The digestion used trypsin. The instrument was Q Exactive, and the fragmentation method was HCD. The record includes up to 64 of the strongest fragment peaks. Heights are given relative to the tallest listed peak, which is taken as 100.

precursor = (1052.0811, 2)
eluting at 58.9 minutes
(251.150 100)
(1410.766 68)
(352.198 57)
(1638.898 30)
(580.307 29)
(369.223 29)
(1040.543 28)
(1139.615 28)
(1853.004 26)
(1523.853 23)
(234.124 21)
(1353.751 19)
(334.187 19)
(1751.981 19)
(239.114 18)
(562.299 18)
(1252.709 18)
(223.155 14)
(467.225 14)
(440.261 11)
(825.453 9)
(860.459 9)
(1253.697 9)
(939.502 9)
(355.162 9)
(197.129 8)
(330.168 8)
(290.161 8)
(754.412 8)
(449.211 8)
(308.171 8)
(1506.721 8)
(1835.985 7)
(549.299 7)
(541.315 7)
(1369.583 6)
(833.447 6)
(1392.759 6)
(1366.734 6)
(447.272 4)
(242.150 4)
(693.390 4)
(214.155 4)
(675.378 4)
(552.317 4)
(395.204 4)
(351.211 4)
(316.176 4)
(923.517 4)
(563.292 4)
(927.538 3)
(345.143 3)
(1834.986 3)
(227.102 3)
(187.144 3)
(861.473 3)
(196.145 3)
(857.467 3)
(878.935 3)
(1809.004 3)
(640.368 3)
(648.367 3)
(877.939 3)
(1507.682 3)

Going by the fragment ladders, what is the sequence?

The precursor has m/z 1052.0811 and charge 2+, which gives a neutral mass of 2102.148 Da.

The y series goes from the C-terminus, and its starting value is water plus a proton (19.018):
y? 369.223: +350.205 = residues not identified by this step
y? 440.261: +71.038 = A
y? 541.315: +101.054 = T
y? 640.368: +99.053 = V
y? 754.412: +114.044 = N
y? 825.453: +71.041 = A
y? 939.502: +114.049 = N
y? 1040.543: +101.041 = T
y? 1139.615: +99.072 = V
y? 1252.709: +113.094 = L/I
y? 1353.751: +101.042 = T
y? 1410.766: +57.015 = G
y? 1523.853: +113.087 = L/I
y? 1638.898: +115.045 = D
y? 1751.981: +113.083 = L/I
Delta (MH+ - last y): 351.17 = residues not identified by this step

b series, N-terminal residue first, counted from a proton (1.007):
b2 251.150: +250.143 = a gap that fits H + L/I (order open)
b3 352.198: +101.048 = T
b5 580.307: +228.109 = a gap that fits D + L/I, or E + V, or M + P (order open)
b6 693.390: +113.083 = L/I

That gives <gap 250.143>TLDLGTLVTNANVTA<gap 350.205>; these steps do not settle the rest. Mass does not tell L from I, so L stands for either.

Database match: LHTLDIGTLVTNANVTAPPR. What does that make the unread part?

LH accounts for the 250.143 gap (calc. 250.143).
PPR accounts for the 350.205 gap (calc. 350.207).
Calculated mass 2102.148 Da; observed 2102.148 Da.

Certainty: very high, 99%
Identified fragments: 251.150 = b2, 1410.766 = y14, 352.198 = b3, 1638.898 = y16, 580.307 = b5, 369.223 = y3, 1040.543 = y10, 1139.615 = y11, 1853.004 = y18, 1523.853 = y15, 1353.751 = y13, 334.187 = b3-H2O, 1751.981 = y17, 239.114 = HT internal, 562.299 = b5-H2O, 1252.709 = y12, 223.155 = a2, 467.225 = HTLD internal, 440.261 = y4, 825.453 = y8, 939.502 = y9, 330.168 = TLD internal, 754.412 = y7, 1835.985 = y18-NH3, 541.315 = y5, 833.447 = b8-H2O, 1392.759 = y14-H2O, 447.272 = b4-H2O, 693.390 = b6, 675.378 = b13^2, 552.317 = a5, 351.211 = y3-H2O, 1834.986 = y18-H2O, 640.368 = y6